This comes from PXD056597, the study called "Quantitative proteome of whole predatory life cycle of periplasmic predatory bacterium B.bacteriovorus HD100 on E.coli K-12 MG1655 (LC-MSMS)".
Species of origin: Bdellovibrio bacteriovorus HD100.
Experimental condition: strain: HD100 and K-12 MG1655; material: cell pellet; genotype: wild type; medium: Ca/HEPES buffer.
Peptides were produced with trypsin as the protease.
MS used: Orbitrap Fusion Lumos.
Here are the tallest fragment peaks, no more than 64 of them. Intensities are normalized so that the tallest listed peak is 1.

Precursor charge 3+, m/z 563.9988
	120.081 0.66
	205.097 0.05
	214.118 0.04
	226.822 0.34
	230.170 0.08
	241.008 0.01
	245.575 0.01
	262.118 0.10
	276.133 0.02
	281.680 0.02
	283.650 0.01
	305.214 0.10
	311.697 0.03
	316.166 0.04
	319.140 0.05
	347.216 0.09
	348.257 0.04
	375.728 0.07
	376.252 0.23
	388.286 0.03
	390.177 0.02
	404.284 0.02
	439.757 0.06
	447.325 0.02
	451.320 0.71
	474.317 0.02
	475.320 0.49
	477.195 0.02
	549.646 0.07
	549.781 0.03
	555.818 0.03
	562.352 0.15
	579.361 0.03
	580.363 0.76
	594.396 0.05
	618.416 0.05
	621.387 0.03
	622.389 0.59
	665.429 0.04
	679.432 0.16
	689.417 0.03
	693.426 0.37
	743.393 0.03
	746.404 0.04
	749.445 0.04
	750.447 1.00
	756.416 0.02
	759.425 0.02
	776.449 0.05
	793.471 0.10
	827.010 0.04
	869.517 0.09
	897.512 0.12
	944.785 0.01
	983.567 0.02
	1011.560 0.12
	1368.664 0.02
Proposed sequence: (tmtpro)-AVFAGFNVEK(tmtpro)
Confidence: 99%
Calculated mass: 1688.9747 Da | Matched intensity: 82% | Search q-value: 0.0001 | Organism: Bdellovibrio bacteriovorus
Peaks accounted for: {"451.32": "y(1)", "580.36": "y(2)", "679.43": "y(3)", "793.47": "y(4)", "376.25": "b(1)", "475.32": "b(2)", "622.39": "b(3)", "693.43": "b(4)", "750.45": "b(5)", "897.51": "b(6)", "1011.56": "b(7)", "562.35": "y(2)-H2O", "281.68": "y(2)-H2O++", "776.45": "y(4)-NH3", "348.26": "a(1)", "447.33": "a(2)", "594.40": "a(3)", "665.43": "a(4)", "869.52": "a(6)", "983.57": "a(7)", "205.10": "GF internal", "214.12": "NV internal", "262.12": "FN internal", "276.13": "FAG internal", "319.14": "GFN internal", "390.18": "AGFN internal", "120.08": "imm. F", "305.21": "intact tag"}